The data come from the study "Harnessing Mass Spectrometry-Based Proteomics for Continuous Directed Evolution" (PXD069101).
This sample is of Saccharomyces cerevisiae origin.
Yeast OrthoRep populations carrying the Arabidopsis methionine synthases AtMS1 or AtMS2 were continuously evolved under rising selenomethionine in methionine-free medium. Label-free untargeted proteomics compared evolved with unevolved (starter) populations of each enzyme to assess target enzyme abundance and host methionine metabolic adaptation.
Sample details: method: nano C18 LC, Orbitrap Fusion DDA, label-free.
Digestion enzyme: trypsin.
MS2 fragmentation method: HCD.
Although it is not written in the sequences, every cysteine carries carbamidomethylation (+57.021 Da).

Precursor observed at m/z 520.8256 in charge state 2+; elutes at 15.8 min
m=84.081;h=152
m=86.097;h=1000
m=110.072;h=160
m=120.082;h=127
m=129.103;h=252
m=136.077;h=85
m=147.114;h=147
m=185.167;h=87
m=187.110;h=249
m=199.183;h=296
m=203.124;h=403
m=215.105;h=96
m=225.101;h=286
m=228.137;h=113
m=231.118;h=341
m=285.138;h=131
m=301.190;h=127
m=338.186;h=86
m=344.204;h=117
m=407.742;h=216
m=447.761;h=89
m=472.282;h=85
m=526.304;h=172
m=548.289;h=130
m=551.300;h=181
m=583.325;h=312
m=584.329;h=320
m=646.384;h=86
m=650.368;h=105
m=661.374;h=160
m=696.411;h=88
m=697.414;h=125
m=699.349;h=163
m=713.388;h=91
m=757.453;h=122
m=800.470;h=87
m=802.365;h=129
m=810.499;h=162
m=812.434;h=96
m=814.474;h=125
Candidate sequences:
* IIPATIN[+0.9840]GLK (prob. 25%)
* other (prob. 75%)
Measured neutral mass: 1039.637 Da
Peak assignments:
m=84.081;h=152 imm(K-NH3)
m=86.097;h=1000 imm(L/I)
m=110.072;h=160 n/a
m=120.082;h=127 n/a
m=129.103;h=252 y1-H2O
m=136.077;h=85 n/a
m=147.114;h=147 y1
m=185.167;h=87 n/a
m=187.110;h=249 n/a
m=199.183;h=296 a2
m=203.124;h=403 n/a
m=215.105;h=96 n/a
m=225.101;h=286 n/a
m=228.137;h=113 n/a
m=231.118;h=341 n/a
m=285.138;h=131 n/a
m=301.190;h=127 n/a
m=338.186;h=86 n/a
m=344.204;h=117 n/a
m=407.742;h=216 y8++
m=447.761;h=89 n/a
m=472.282;h=85 n/a
m=526.304;h=172 n/a
m=548.289;h=130 n/a
m=551.300;h=181 n/a
m=583.325;h=312 n/a
m=584.329;h=320 n/a
m=646.384;h=86 y6
m=650.368;h=105 n/a
m=661.374;h=160 n/a
m=696.411;h=88 n/a
m=697.414;h=125 n/a
m=699.349;h=163 n/a
m=713.388;h=91 n/a
m=757.453;h=122 n/a
m=800.470;h=87 n/a
m=802.365;h=129 n/a
m=810.499;h=162 n/a
m=812.434;h=96 n/a
m=814.474;h=125 y8